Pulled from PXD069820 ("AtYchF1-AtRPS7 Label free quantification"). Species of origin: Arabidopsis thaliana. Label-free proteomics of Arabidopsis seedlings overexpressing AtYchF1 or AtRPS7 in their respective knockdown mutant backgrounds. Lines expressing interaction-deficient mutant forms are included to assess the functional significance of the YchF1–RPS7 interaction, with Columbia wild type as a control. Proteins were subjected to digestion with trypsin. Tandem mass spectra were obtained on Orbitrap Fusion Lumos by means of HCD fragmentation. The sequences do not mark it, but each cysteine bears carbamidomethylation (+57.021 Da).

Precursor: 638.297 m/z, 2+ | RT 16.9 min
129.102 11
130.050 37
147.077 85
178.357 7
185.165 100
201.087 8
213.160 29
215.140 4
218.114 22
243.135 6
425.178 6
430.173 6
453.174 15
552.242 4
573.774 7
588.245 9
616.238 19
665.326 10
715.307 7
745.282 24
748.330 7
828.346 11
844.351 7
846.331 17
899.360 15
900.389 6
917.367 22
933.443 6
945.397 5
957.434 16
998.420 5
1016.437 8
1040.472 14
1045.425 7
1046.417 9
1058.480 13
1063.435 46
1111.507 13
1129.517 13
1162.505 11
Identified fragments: 130.05 is y1-NH3; 147.08 is y1; 185.17 is a2; 201.09 is y2-NH3; 213.16 is b2; 218.11 is y2; 430.17 is internal EHY; 453.17 is internal GEEH; 665.33 is b6; 748.33 is y6; 957.43 is b8; 1040.47 is b9-H2O; 1045.43 is y9-H2O; 1046.42 is y9-NH3; 1058.48 is b9; 1063.44 is y9; 1111.51 is b10-H2O; 1129.52 is b10; 1162.51 is y10
Peptide matches:
1) IVGEEHYETAQ, probability 99%
Formula: C55H82N14O21 | Intensity explained: 69% | Cleavages seen: 7 of 10 | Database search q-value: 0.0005 | Species: Arabidopsis thaliana | Cleavage: one end was not made by the enzyme